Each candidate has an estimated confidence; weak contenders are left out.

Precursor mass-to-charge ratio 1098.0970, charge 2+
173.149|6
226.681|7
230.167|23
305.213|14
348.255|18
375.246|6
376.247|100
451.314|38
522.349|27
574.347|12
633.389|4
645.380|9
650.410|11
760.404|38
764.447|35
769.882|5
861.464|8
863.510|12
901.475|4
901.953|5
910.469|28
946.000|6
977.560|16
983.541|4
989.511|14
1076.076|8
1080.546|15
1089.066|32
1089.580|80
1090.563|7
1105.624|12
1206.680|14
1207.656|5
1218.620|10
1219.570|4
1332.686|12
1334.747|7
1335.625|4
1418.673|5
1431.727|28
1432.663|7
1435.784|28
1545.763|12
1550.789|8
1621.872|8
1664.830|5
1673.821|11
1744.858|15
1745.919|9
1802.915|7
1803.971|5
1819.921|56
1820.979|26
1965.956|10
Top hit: [+304.2071]-APTADTQTQNVNQAK[+304.2071]
Confidence in the match: very high, 99%
Elemental formula: C80[13C]14H157N23[15N]4O32; Theoretical neutral mass: 2194.1839 Da; Error: -2.0 ppm; Explained intensity: 81%; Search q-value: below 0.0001; Source protein: Melanoma-associated antigen D1 (MAGED1, Q9Y5V3); Measured neutral mass: 2194.179 Da
Ion assignments: y1 +K[+304.2071] (451.31), y2 +A (522.35), y3 +Q (650.41), y4 +N (764.45), y5 +V (863.51), y6 +N (977.56), y7 +Q (1105.62), y8 +T (1206.68), y9 +Q (1334.75), y10 +T (1435.78), y11 +D (1550.79), y14 +PTA (1819.92), y14(2+) (910.47), b1 +[+304.2071]-A (376.25), b3 +PT (574.35), b4 +A (645.38), b5 +D (760.40), b6 +T (861.46), b7 +Q (989.51), b8 +T (1090.56), b9 +Q (1218.62), b10 +N (1332.69), b11 +V (1431.73), b12 +N (1545.76), b13 +Q (1673.82), b14 +A (1744.86), y3-17 (633.39), y14-17 (1802.92), y14-18(2+) (901.48), y14-17(2+) (901.95), a1 (348.26), prec-18(2+) (1089.07), prec-17(2+) (1089.58), whole tag (305.21)

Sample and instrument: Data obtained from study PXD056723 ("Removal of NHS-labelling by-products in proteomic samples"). The study's record names Homo sapiens and Bos taurus. Conditions of this sample: strain: Expi293; material: cell line tryptic peptides; treatment: Tris quench. Digestion: trypsin. Peptides were fragmented with HCD and the spectra were recorded on Orbitrap Ascend.